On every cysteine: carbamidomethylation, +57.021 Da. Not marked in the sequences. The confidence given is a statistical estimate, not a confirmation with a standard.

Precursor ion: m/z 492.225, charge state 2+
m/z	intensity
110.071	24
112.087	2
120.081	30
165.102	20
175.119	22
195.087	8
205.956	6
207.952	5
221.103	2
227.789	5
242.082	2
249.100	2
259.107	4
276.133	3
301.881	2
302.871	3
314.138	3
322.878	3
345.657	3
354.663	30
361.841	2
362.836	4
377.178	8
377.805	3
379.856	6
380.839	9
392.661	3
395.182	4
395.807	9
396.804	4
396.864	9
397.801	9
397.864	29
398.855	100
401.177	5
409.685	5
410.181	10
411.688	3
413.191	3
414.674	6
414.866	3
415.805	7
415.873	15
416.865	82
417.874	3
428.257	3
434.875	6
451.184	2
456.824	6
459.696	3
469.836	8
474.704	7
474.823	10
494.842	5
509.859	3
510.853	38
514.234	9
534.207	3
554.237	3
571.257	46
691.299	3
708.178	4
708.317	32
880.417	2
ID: FQHGHSDR, firm, 99%
PTMs: none
Intensity explained: 34%
Bond coverage: 5 of 7
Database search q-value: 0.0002
Protein match: Ott protein (Q62013)
Protein positions: 113-120
Organism: Mus musculus
Precursor neutral mass: 982.435 Da
Peak assignments: 110.07 imm(H); 112.09 imm(R-NH3); 120.08 imm(F); 175.12 y1; 259.11 b2-NH3; 276.13 b2; 345.66 y6-H2O 2+; 354.66 y6 2+; 377.18 y3; 395.18 b3-H2O; 409.69 y7-H2O 2+; 410.18 y7-NH3 2+; 413.19 b3; 514.23 y4; 554.24 y5-NH3; 571.26 y5; 691.30 y6-NH3; 708.32 y6

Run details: The biological source of the sample is Mus musculus. The sample was digested using trypsin. MS/MS on Orbitrap Exploris 480, fragmentation by HCD.